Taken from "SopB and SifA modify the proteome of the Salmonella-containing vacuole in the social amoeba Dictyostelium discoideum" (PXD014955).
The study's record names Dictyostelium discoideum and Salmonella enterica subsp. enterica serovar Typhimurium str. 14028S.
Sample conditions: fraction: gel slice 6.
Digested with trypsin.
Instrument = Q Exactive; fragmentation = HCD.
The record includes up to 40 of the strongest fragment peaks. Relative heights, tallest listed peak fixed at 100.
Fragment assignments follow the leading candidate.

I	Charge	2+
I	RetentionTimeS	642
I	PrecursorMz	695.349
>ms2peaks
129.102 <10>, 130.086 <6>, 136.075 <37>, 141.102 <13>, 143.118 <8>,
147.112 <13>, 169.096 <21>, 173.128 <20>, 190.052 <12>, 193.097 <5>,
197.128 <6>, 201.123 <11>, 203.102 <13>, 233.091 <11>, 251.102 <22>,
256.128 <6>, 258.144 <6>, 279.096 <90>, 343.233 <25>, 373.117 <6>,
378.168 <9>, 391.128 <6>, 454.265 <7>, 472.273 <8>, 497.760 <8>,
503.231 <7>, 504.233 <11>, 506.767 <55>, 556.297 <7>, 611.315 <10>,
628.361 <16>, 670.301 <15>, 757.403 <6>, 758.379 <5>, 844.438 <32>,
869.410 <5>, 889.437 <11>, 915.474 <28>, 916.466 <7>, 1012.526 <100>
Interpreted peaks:
ion	m/z
y1 +K	147.112
y3 +PV	343.233
y4 +E	472.273
y6 +GV	628.361
y7 +E	757.403
y8 +S	844.438
y9 +A	915.474
y10 +P	1012.526
y10++	506.767
y11++ +V	556.297
b2 +YD	279.096
b3 +V	378.168
y1-H2O	129.102
y1-NH3	130.086
y4-H2O	454.265
y10-H2O++	497.760
a2	251.102
int(PA-CO)	141.102
int(PA)	169.096
int(VP)	197.128
int(PAS)	256.128
immonium Y	136.075
Match: YDVPASEGVEPVK
Estimated probability: 99%
PTMs: none
Formula: C62H96N14O22
Calculated mass: 1388.6824 Da
Matched intensity: 76%
Bond coverage: 9 of 12
Neutral mass: 1388.683 Da
Residues the ladder does not order: Y1-D2, G8-V9, P11-V12